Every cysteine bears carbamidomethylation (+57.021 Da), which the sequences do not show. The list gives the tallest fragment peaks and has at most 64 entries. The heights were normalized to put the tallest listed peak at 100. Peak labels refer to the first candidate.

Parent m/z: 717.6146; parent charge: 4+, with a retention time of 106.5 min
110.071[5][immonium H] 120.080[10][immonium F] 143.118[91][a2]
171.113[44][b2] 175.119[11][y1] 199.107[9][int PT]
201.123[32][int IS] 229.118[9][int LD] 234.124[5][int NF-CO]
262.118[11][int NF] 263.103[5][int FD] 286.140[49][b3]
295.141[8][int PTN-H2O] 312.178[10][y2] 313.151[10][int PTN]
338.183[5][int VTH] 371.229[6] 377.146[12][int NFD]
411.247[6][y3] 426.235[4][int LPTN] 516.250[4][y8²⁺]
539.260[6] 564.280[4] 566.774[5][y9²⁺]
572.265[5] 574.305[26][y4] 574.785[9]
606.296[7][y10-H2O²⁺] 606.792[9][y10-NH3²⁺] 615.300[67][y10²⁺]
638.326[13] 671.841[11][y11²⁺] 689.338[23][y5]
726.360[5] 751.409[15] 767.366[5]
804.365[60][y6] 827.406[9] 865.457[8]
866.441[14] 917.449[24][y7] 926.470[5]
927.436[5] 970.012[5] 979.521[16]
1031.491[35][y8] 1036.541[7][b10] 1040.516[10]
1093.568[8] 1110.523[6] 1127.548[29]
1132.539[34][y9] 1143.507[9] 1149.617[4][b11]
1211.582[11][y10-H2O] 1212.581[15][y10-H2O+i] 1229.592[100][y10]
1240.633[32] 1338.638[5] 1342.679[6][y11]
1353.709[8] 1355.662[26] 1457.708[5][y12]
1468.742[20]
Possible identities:
1. GLDISNVTHVINFDLPTNIDDYVHR [99%]
Formula: C127H195N35O41
Calculated monoisotopic mass: 2866.4250 Da
Mass error: +1.5 ppm
Matched intensity: 74%
Backbone bonds with an ion: 16 of 24
Protein: RNA helicase (DDX3X, A0A125YSI7)
Position in protein: 574-598
Neutral mass: 2866.429 Da
Residues the ladder does not order: G1-L2, I4-V10, N12-F13

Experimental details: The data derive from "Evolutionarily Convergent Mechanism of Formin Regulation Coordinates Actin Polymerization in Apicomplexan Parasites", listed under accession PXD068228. Derived from Toxoplasma gondii ME49. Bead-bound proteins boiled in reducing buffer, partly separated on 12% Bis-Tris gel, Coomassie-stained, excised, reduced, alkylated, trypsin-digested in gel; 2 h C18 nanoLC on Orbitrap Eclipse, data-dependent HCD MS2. The sample: strain: ME49; extract: in-gel tryptic digest. Cleavage enzyme: trypsin. Acquisition was done on Orbitrap Eclipse.